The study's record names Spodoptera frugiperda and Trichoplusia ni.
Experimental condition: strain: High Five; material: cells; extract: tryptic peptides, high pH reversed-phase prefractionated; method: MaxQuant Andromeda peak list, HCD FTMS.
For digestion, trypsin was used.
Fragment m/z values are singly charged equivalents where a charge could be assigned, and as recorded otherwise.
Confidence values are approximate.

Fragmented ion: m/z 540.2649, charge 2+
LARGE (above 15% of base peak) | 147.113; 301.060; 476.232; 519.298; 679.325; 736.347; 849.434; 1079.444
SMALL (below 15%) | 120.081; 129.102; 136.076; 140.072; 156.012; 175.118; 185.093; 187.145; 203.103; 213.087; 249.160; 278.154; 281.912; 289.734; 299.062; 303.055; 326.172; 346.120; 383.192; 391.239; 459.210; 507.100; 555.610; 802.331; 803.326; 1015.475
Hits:
1. ETIGC[+57.0215]GALMK [0.99]
Mods: carbamidomethylation on C5
Theoretical neutral mass: 1078.5151 Da
Precursor error: +0.1 ppm
Bond coverage: 7 of 9
Neutral mass: 1078.515 Da
Fragment annotation: 147.113 y1; 278.154 y2; 391.239 y3; 519.298 y5; 679.325 y6; 736.347 y7; 849.434 y8; 129.102 y1-18; 213.087 b2-18; 326.172 b3-18; 383.192 b4-18; 203.103 a2; 346.120 int(GC[+57.0215]GA)